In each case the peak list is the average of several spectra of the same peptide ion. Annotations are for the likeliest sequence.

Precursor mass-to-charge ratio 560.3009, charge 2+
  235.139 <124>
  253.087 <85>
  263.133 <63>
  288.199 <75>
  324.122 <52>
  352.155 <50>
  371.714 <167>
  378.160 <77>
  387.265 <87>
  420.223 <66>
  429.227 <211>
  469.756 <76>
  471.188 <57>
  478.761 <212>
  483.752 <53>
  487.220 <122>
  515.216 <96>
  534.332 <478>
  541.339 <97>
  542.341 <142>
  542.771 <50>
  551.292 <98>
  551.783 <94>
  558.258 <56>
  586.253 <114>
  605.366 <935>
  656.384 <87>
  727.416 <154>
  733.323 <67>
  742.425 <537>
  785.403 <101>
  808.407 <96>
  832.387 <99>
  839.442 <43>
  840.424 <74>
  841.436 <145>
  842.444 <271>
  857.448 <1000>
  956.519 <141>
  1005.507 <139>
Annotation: 235.139 a2 | 253.087 int(DH) | 263.133 b2 | 288.199 y2 | 324.122 int(DHA) | 352.155 int(VDH) | 371.714 y6^2 | 378.160 b3 | 387.265 y3 | 420.223 y7-H2O^2 | 429.227 y7^2 | 469.756 y8-H2O^2 | 471.188 int(DHAF) | 478.761 y8^2 | 487.220 a4 | 515.216 b4 | 534.332 y4 | 551.292 p-H2O^2 | 551.783 p-NH3^2 | 558.258 a5 | 586.253 b5 | 605.366 y5 | 733.323 b6 | 742.425 y6 | 832.387 b7 | 839.442 y7-H2O | 840.424 y7-NH3 | 857.448 y7 | 956.519 y8
Suggested sequence: YVDHAFVLR (confidence 99%)
Matched intensity: 80%; Order taken from the database: L8-R9

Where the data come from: Source organism: Zea mays. These are CID spectra.